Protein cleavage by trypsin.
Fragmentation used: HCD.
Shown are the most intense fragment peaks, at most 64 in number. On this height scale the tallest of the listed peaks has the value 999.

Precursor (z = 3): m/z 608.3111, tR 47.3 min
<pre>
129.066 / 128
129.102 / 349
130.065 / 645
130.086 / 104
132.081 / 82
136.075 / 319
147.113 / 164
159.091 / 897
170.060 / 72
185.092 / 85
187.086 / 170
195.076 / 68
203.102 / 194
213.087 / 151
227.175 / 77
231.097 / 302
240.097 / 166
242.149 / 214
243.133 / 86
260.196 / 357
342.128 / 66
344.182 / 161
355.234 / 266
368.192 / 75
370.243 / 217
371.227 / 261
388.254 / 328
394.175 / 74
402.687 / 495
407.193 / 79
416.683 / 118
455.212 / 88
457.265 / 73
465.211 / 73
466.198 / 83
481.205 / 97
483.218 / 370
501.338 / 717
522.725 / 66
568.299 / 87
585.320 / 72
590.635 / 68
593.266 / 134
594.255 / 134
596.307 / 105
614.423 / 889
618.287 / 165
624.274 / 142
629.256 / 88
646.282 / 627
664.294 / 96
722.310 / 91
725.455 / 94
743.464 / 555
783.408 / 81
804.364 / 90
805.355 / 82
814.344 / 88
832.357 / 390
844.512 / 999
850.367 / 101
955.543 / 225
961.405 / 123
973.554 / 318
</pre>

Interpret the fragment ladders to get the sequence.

The precursor ion (m/z 608.3111, charge 3+) has a neutral mass of 1821.911 Da.

y ladder as read from the C-terminus, with water plus a proton (19.018) as the base:
y1 147.113: +128.095 = K
y2 260.196: +113.083 = L/I
y3 388.254: +128.058 = Q
y4 501.338: +113.084 = L/I
y5 614.423: +113.085 = L/I
y6 743.464: +129.041 = E
y7 844.512: +101.048 = T
y8 973.554: +129.042 = E
Step from the last y ion to MH+: 849.36 = a stretch of undetermined residues

Here is the b series, read from the N-terminus and starting from a proton (1.007):
b(n) 664.294: +663.287 = a stretch of undetermined residues
b(n) 850.367: +186.073 = W

What the steps support is {663.287}WETELLQLK; they leave the rest open. Leu and Ile weigh the same, so both are written L.

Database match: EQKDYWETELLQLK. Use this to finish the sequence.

EQKDY weighs 663.286, for the gap of 663.287.
Whole peptide: calculated 1821.915 Da, measured 1821.911.

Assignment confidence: 0.99
Annotation: 129.102 [y1-H2O] | 130.086 [y1-NH3] | 136.075 [imm(Y)] | 147.113 [y1] | 159.091 [imm(W)] | 185.092 [b3-NH3^2] | 203.102 [ET-CO internal] | 213.087 [ET-H2O internal] | 227.175 [LL internal] | 231.097 [ET internal] | 240.097 [b2-H2O] | 242.149 [LQ internal] | 243.133 [EL internal] | 260.196 [y2] | 344.182 [TEL internal] | 355.234 [LLQ internal] | 368.192 [b3-H2O] | 370.243 [y3-H2O] | 371.227 [y3-NH3] | 388.254 [y3] | 407.193 [KDY internal] | 416.683 [b6-H2O^2] | 457.265 [TELL internal] | 481.205 [b7-H2O^2] | 483.218 [b4-H2O] | 501.338 [y4] | 614.423 [y5] | 646.282 [b5-H2O] | 664.294 [b5] | 725.455 [y6-H2O] | 743.464 [y6] | 783.408 [y12^2] | 832.357 [b6-H2O] | 844.512 [y7] | 850.367 [b6] | 955.543 [y8-H2O] | 961.405 [b7-H2O] | 973.554 [y8]